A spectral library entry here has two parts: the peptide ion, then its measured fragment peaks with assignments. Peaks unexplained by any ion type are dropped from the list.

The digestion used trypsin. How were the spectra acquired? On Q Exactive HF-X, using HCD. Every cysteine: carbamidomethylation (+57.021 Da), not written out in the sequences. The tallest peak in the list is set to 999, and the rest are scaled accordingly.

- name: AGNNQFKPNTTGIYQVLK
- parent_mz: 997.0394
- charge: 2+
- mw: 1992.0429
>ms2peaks
(120.083 | 271) imm(F)
(129.104 | 293) y1-H2O
(136.078 | 97) imm(Y)
(147.115 | 232) y1
(260.201 | 287) y2
(292.134 | 154) YQ internal
(357.156 | 182) b4
(359.272 | 162) y3
(468.189 | 223) b5-NH3
(485.217 | 227) b5
(487.330 | 123) y4
(615.264 | 304) b6-NH3
(632.287 | 227) b6
(650.396 | 171) y5
(760.387 | 192) b7
(817.911 | 98) b15++
(988.526 | 546) parent-NH3++
(1233.700 | 999) y11
(1361.802 | 161) y12
Assignment confidence: 0.99